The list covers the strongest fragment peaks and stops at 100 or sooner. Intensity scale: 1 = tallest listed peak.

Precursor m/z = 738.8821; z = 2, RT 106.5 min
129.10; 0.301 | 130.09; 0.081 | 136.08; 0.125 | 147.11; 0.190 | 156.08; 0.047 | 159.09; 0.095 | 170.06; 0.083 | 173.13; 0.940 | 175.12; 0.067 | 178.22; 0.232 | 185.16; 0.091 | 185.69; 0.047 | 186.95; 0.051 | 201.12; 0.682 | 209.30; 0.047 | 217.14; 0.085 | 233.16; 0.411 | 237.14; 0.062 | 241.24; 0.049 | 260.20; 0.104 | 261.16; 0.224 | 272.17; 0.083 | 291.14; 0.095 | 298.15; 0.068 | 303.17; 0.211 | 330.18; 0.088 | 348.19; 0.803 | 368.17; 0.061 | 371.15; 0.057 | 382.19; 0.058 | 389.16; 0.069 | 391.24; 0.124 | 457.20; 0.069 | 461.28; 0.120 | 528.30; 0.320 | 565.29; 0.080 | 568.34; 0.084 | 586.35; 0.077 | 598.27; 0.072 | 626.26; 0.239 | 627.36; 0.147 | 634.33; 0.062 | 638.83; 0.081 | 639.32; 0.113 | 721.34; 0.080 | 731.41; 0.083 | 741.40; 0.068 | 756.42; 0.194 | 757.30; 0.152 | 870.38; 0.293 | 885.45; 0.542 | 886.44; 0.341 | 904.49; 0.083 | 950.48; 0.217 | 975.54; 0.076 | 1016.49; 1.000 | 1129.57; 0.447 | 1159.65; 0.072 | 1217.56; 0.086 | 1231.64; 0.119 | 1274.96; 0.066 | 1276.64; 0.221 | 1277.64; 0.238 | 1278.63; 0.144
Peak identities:
m/z 147.11: y_1
m/z 260.20: y_2
m/z 391.24: y_3
m/z 528.30: y_4
m/z 627.36: y_5
m/z 885.45: y_7
m/z 1016.49: y_8
m/z 1129.57: y_9
m/z 565.29: y_9²⁺
m/z 1276.64: y_10
m/z 638.83: y_10²⁺
m/z 201.12: b_2
m/z 348.19: b_3
m/z 461.28: b_4
m/z 1217.56: b_10
m/z 129.10: y_1-H2O
m/z 130.09: y_1-NH3
m/z 330.18: b_3-H2O
m/z 173.13: a_2
m/z 233.16: internal-LF-CO
m/z 237.14: internal-VH
m/z 261.16: internal-LF
m/z 368.17: internal-VHM
m/z 382.19: internal-HMI
m/z 639.32: y_10²⁺ 13C
m/z 1277.64: y_10 13C
Hits:
  SLFLMEEVHMIK (99%)
Modified residues: none; Calculated monoisotopic mass: 1475.7516 Da; Precursor error: -1.4 ppm; Matched intensity: 64%; Backbone bonds with an ion: 9 of 11; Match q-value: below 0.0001; Protein match: ATP-binding cassette sub-family C member 5 (ABCC5, O15440); Protein positions: 469-480; Precursor neutral mass: 1475.750 Da; Residues the ladder does not order: S1-L2

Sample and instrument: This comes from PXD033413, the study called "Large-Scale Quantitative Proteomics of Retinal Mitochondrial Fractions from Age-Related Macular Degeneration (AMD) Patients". Organism(s): Homo sapiens. Proteolysis: trypsin. MS used: Orbitrap Fusion Lumos.